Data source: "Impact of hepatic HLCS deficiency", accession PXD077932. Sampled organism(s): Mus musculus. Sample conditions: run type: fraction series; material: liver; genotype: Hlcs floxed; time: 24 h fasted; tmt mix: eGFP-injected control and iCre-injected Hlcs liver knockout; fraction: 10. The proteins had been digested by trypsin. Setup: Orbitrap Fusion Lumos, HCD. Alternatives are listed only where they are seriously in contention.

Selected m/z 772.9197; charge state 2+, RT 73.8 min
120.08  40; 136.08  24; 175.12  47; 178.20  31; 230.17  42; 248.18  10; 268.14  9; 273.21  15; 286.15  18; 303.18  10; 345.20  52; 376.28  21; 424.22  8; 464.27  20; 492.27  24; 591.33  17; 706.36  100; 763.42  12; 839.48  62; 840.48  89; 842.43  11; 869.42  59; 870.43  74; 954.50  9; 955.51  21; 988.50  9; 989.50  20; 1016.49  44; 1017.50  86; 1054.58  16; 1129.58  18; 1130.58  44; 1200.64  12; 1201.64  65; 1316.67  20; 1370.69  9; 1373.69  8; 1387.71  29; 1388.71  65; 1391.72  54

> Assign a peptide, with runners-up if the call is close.
[+229.1629]-DFVDYFLIQR
Estimated confidence: firm, 99%
Other contenders: n/a

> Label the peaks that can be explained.
120.08 immonium F | 136.08 immonium Y | 175.12 y1 | 230.17 tag ion | 286.15 y2-NH3 | 303.18 y2 | 345.20 b1 | 424.22 YFL internal | 464.27 a2 | 492.27 b2 | 591.33 b3 | 706.36 b4 | 839.48 y6 | 869.42 b5 | 954.50 y7 | 988.50 a6 | 1016.49 b6 | 1129.58 b7 | 1200.64 y9

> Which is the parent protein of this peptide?
Cytochrome P450, family 2, subfamily c, polypeptide 68 (Cyp2c68, K7N6C2), residues 262 to 271.

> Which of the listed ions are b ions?
b1, b2, b3, b4, b5, b6 and b7.